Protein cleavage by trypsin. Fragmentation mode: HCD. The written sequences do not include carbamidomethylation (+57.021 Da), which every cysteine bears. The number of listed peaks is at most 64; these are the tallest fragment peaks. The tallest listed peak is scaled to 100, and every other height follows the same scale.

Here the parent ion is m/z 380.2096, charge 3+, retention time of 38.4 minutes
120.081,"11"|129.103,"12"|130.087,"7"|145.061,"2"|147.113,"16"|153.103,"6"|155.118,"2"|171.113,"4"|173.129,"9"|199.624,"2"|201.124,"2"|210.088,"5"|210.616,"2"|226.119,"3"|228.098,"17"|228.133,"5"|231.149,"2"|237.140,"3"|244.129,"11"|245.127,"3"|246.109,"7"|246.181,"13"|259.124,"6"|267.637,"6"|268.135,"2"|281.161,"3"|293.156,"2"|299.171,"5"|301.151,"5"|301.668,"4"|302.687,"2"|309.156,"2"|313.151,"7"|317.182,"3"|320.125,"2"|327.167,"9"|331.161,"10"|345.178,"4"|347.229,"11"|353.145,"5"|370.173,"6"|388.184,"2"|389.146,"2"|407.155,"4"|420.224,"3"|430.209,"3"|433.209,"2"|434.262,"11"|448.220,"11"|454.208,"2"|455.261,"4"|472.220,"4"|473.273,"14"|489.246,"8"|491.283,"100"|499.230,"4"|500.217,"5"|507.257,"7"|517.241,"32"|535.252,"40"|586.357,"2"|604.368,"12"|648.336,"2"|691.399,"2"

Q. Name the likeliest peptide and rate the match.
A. KN(+0.98)GFSLGSTVK (very high, 99%)

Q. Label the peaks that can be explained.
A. y1 at 147.113; y2 at 246.181; y3 at 347.229; y4 at 434.262; y5 at 491.283; y6 at 604.368; y6++ at 302.687; y7 at 691.399; b2 at 244.129; b3 at 301.151; b4 at 448.220; b5 at 535.252; b6 at 648.336; y1-H2O at 129.103; y1-NH3 at 130.087; y5-H2O at 473.273; y5-H2O++ at 237.140; y6-H2O at 586.357; b2-H2O at 226.119; b4-H2O at 430.209; b5-H2O at 517.241; b5-H2O++ at 259.124; b8-NH3++ at 388.184; a4 at 420.224; a5 at 507.257; int(GS) at 145.061; int(LG) at 171.113; int(SL-CO) at 173.129; int(SL) at 201.124; int(GST-H2O) at 228.098; int(GST) at 246.109; int(N(+0.98)GF) at 320.125; int(SLGS) at 345.178; int(N(+0.98)GFS) at 407.155; immonium F at 120.081

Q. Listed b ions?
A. b2, b3, b4, b5 and b6.